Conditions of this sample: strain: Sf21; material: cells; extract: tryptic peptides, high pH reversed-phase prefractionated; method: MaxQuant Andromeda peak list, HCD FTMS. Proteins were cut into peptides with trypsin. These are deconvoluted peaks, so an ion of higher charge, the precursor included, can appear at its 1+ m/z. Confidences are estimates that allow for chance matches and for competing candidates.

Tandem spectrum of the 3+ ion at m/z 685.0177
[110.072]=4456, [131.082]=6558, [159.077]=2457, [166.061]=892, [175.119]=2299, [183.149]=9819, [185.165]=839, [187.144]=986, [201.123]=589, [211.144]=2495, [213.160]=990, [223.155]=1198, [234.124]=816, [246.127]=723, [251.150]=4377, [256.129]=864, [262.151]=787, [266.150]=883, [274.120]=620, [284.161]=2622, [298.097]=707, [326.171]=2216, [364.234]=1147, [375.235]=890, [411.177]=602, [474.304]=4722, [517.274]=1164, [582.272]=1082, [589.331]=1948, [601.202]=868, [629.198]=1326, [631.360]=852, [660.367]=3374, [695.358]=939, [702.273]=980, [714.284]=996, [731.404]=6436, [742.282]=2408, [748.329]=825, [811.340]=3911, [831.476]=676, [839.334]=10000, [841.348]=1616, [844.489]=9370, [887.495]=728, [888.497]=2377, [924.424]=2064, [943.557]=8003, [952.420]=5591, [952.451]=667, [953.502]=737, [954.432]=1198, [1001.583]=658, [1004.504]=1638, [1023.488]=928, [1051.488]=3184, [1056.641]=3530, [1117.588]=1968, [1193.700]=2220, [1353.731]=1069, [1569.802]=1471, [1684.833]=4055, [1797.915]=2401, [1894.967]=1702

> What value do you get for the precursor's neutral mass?
From (m/z − 1.00728) × 3 we get 2052.031 Da.

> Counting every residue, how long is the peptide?
Peptide length = 19 residues.

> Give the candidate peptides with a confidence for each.
SAPIDSEC[Carbamidomethyl]HLVLAADVLSR (almost certain)

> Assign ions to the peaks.
183.149 -> internal PI-CO; 844.489 -> y_8; 943.557 -> y_9; 131.082 -> a_2; 731.404 -> y_7; 474.304 -> y_4; 110.072 -> immonium H; 251.150 -> internal HL; 1684.833 -> y_15; 1056.641 -> y_10; 660.367 -> y_6; 211.144 -> internal PI; 159.077 -> b_2; 1797.915 -> y_16; 175.119 -> y_1; 1193.700 -> y_11; 326.171 -> internal PID; 589.331 -> y_5; 1894.967 -> y_17; 1569.802 -> y_14; 223.155 -> internal HL-CO; 1353.731 -> y_12; 213.160 -> internal LV; 702.273 -> internal PIDSEC[Carbamidomethyl]; 375.235 -> y_3; 256.129 -> b_3; 185.165 -> internal LV-CO; 262.151 -> y_2; 298.097 -> internal C[Carbamidomethyl]H; 201.123 -> internal LS

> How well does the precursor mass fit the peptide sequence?
m/z calculated: 685.0176. Resulting error: +0.1 ppm.

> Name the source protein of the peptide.
Fatty acid synthase (SFRICE_016610, A0A2H1WN88, Spodoptera frugiperda), residues 1287 to 1305; number of other genes with the same peptide: 1.

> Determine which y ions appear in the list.
y1, y2, y3, y4, y5, y6, y7, y8, y9, y10, y11, y12, y14, y15, y16 and y17.

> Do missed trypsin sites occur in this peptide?
None.